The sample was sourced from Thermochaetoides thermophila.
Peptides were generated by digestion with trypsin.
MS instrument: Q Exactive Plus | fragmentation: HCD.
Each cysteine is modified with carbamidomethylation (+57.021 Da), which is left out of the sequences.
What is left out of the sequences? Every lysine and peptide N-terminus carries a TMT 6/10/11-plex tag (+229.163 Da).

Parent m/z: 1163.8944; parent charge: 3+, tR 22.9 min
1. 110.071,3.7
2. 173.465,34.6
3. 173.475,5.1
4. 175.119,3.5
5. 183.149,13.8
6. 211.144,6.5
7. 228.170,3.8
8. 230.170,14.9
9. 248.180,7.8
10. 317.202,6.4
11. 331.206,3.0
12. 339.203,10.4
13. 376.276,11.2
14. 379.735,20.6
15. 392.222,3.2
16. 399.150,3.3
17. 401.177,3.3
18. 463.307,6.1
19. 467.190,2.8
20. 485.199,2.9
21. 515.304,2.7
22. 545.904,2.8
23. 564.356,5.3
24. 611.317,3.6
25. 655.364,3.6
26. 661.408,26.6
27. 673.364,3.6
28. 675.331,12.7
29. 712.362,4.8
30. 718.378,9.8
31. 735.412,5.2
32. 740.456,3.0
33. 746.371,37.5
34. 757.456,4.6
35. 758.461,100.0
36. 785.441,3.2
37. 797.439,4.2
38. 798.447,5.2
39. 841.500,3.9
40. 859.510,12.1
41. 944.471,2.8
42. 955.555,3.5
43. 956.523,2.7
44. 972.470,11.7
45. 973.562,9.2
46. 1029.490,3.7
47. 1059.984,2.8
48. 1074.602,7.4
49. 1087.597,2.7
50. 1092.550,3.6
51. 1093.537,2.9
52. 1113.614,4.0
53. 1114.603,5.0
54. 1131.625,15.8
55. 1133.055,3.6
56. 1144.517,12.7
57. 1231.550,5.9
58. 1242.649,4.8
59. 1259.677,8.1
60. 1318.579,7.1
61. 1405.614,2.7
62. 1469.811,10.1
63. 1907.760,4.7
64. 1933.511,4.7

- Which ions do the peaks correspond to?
  376.28 (y1+), 463.31 (y2+), 564.36 (y3+), 661.41 (y4+), 331.21 (y4++), 758.46 (y5+), 379.74 (y5++), 859.51 (y6+), 973.56 (y7+), 1074.60 (y8+), 1131.63 (y9+), 1259.68 (y10+), 1469.81 (y12+), 735.41 (y12++), 317.20 (b1+), 515.30 (b3+), 675.33 (b4+), 746.37 (b5+), 972.47 (b7+), 1029.49 (b8+), 1144.52 (b9+), 1231.55 (b10+), 1318.58 (b11+), 1405.61 (b12+), 1907.76 (b17+), 740.46 (y5-H2O+), 841.50 (y6-H2O+), 955.56 (y7-H2O+), 956.52 (y7-NH3+), 1113.61 (y9-H2O+), 1114.60 (y9-NH3+), 1242.65 (y10-NH3+), 718.38 (a5+), 944.47 (a7+), 183.15 (LP-CO internal), 211.14 (LP internal), 339.20 (PIQ internal), 399.15 (PEGD internal), 401.18 (QGTN internal), 611.32 (PIQGTN internal), 230.17 (cleaved tag)

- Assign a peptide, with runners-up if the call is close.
  SPTCAPEGDSSSGNDTDLPIQGTNTPPTSK
Confidence in the match: firm

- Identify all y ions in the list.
  y1, y2, y3, y4, y5, y6, y7, y8, y9, y10 and y12.

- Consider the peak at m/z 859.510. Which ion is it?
  The ion at m/z 859.510 is y6+, corresponding to the last 6 residues (TPPTSK), charge 1+.

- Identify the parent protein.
  Putative GTP binding protein (CTHT_0012160, G0S131, Chaetomium thermophilum), residues 390 to 419.